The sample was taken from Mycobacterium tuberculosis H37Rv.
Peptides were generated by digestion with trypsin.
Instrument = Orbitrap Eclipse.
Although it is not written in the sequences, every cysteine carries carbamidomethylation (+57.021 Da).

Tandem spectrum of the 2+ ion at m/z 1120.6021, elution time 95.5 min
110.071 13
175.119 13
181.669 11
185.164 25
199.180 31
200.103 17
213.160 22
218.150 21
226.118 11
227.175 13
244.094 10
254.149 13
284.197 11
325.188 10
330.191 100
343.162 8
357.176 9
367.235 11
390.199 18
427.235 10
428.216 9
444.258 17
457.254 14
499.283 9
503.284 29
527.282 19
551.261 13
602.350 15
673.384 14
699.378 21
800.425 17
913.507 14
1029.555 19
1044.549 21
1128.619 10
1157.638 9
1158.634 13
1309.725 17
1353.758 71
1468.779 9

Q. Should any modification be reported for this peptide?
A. No reportable modification.

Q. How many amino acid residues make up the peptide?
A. It contains 23 residues.

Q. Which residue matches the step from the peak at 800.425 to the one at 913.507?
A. The interval measures 113.082 and matches leucine or isoleucine (L/I), residue mass 113.084.

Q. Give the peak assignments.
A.
  175.12 y1
  444.26 y4
  699.38 y7
  800.43 y8
  913.51 y9
  1044.55 y10
  1157.64 y11
  1353.76 y13
  1468.78 y14
  213.16 b2
  284.20 b3
  367.24 b4-H2O
  185.16 a2
  244.09 GAD internal
  357.18 TGPT internal

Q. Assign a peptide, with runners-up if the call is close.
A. IVATATSGADPVIMLTGPTPATR (prob. 99%)
Likely interfering peptide: IIAQEDDTVEVGGELAVIGDAK (2+), giving y2 218.15, b2 227.18, y4 390.20, y5 503.28, y6 602.35, y7 673.38, y11 1029.56, y12 1128.62